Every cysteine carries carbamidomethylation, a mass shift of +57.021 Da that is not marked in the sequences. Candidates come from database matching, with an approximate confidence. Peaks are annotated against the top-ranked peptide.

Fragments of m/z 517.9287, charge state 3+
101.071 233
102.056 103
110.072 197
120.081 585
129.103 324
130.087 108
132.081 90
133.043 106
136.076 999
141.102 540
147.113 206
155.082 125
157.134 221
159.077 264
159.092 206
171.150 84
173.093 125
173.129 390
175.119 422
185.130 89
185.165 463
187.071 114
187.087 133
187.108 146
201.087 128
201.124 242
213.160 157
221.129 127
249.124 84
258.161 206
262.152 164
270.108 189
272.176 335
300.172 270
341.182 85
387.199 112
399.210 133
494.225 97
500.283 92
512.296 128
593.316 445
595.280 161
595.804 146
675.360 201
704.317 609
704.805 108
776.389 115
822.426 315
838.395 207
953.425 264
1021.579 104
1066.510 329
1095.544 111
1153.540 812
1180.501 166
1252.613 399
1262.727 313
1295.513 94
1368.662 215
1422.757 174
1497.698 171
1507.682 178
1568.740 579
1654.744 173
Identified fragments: 1153.540 = y10 | 1252.613 = y11 | 272.176 = a2 | 1066.510 = y9 | 129.103 = y1-18 | 300.172 = b2 | 953.425 = y8 | 838.395 = y7 | 147.113 = y1 | 159.092 = immonium W | 595.280 = y5 | 173.093 = y3-18^2 | 776.389 = parent^2 | 130.087 = y1-17 | 494.225 = y4
Peptide matches:
#1 LWVSLDDKTMTDK (confidence 99%)
Chemical formula: C68H110N16O23S
Monoisotopic mass: 1550.7650 Da
Share of listed intensity explained: 26%
Bond coverage: 8 of 12
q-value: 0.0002
Species: Trypanosoma brucei
Precursor neutral mass: 1550.764 Da

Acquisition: The sample was prepared from Trypanosoma brucei. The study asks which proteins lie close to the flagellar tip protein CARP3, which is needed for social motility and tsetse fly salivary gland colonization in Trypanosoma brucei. Experimental condition: material: cells; time: bloodstream form. Proteolytic enzyme: trypsin. Instrument used: Q Exactive. Note that fragments of known charge are reported as if singly charged.